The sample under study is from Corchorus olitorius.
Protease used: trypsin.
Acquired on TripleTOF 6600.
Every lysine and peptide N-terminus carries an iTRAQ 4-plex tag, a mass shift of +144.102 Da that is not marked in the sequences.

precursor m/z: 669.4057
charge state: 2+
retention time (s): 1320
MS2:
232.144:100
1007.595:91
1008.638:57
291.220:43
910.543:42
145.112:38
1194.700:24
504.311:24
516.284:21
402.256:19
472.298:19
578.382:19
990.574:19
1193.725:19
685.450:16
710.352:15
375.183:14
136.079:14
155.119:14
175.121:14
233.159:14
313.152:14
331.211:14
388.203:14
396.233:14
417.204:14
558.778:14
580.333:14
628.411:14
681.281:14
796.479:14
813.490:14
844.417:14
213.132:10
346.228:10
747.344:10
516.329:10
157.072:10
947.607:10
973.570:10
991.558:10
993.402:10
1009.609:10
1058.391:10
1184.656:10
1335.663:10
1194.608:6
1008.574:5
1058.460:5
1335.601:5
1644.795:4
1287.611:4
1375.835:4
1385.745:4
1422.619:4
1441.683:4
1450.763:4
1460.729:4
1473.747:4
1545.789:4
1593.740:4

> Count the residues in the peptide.
12 amino acid residues.

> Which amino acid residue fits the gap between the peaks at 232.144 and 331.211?
They sit 99.067 apart, and that matches valine (V) (residue mass 99.068).

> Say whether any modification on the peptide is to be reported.
No modifications to list.

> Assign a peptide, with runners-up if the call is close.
{"SVPPQGLLGLGR": "confident, 99%"}

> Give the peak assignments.
y1+ +R = 175.121 | y4+ +GLG = 402.256 | y6+ +LL = 628.411 | y7+ +G = 685.450 | y8+ +Q = 813.490 | y9+ +P = 910.543 | y10+ +P = 1007.595 | y10++ = 504.311 | b1+ +S = 232.144 | b2+ +V = 331.211 | y8-NH3+ = 796.479 | y10-NH3+ = 990.574 | int(PQGL) = 396.233 | intact tag = 145.112